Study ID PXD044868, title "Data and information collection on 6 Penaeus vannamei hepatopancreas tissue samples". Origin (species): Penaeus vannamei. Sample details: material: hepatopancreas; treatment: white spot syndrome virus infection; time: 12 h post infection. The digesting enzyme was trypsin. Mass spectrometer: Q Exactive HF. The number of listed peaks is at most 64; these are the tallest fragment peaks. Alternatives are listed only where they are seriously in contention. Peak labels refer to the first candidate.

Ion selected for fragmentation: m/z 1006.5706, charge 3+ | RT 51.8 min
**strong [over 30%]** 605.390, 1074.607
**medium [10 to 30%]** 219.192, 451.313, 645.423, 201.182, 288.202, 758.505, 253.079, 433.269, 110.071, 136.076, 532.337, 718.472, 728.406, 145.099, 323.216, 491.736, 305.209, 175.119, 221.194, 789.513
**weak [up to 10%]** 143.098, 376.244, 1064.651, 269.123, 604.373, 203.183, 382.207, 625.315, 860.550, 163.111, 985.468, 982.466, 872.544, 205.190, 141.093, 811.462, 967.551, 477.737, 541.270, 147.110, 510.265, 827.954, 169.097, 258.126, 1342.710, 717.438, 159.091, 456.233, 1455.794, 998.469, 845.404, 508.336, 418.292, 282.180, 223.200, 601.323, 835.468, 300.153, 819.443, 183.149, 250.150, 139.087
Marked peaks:
y1 +K(itraq8): 451.313
y2 +G: 508.336
y3 +P: 605.390
y4 +L: 718.472
y5 +A: 789.513
y6 +A: 860.550
y8 +GF: 1064.651
b1 +(itraq8)-Q: 433.269
b2 +V: 532.337
b3 +L: 645.423
b4 +I: 758.505
b5 +N: 872.544
b7 +SD: 1074.607
b10 +PGN: 1342.710
b11 +L: 1455.794
internal PGN: 269.123
internal ALP: 282.180
internal GEL: 300.153
internal PGNL: 382.207
internal PGNLQ: 510.265
cleaved tag: 305.209
Proposed peptides:
- (itraq8)-QVLINSDPGNLQAGELGFAALPGK(itraq8) | 0.99
Mods: an iTRAQ 8-plex tag on the N-terminus and an iTRAQ 8-plex tag on K24 | Precursor mass error: +3.1 ppm | Matched intensity: 47% | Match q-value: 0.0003 | Protein match: Putative hydroxypyruvate isomerase (C7M84_022243, A0A423U790) | Species: Penaeus vannamei | Neutral mass: 3016.690 Da | Order not fixed by the main ion series: S6-D7, P8-N10, Q12-L16, G17-F18